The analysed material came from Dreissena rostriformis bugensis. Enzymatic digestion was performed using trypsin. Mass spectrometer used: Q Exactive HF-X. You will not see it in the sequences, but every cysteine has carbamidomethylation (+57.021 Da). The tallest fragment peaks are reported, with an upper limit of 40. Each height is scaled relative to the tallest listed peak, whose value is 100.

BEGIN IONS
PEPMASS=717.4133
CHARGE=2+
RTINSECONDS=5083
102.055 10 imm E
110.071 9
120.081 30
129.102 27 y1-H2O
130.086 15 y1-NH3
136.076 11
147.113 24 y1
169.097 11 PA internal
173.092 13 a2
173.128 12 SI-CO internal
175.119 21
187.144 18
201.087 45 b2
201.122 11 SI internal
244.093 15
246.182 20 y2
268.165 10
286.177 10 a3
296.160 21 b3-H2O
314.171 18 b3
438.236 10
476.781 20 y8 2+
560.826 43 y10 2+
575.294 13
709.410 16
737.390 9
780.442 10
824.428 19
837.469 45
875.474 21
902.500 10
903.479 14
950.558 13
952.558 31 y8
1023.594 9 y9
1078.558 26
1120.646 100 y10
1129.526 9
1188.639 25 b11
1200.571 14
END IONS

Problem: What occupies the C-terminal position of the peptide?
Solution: Residue: lysine (K).

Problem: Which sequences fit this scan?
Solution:
* (ac)-ASIPAPIRNPEVK, 90%

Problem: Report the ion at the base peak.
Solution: The ion observed at m/z 1120.646 is y10. It represents the last 10 residues (PAPIRNPEVK), charge 1+.

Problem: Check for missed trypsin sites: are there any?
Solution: 1, namely after R8.